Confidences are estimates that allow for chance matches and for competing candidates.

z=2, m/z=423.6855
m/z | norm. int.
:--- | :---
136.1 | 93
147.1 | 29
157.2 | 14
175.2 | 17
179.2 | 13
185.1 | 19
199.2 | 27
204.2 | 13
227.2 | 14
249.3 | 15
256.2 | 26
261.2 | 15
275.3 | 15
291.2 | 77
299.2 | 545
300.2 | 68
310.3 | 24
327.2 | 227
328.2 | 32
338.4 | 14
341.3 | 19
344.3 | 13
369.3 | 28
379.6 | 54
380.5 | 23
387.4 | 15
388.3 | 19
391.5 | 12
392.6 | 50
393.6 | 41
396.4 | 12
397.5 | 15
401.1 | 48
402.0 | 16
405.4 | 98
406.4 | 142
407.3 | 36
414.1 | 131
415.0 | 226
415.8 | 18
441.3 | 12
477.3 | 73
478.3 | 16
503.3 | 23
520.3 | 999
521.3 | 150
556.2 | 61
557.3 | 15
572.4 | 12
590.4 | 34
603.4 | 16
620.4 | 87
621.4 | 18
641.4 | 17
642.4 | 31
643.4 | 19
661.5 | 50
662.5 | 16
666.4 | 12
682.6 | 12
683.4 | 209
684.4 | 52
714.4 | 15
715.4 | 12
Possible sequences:
* YYNDSGK - high, 99%
Elemental formula: C37H51N9O14
Precursor error: +1.1 ppm
Backbone bonds with an ion: 5 of 6
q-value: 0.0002
Protein match: serine-type D-Ala-D-Ala carboxypeptidase (CD630_05150, Q188W3)
Protein positions: 360-366
Species: Clostridioides difficile
Measured neutral mass: 845.356 Da
Order not shown by the fragments: S5-G6
Peak identities: 147.1 y1, 291.2 y3, 299.2 a2, 327.2 b2, 406.4 y4, 407.3 y4 isotope, 415.0 precursor-18(2+), 503.3 y5-17, 520.3 y5, 521.3 y5 isotope, 556.2 b4, 557.3 b4 isotope, 683.4 y6, 684.4 y6 isotope

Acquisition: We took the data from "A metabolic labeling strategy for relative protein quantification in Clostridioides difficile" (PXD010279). Source organism: Clostridioides difficile 630. The protein sample was treated with trypsin for digestion. Mass spectrometer: LTQ Orbitrap Velos. Fragmentation method: CID. The fragment scans are low resolution (about ±0.5 m/z).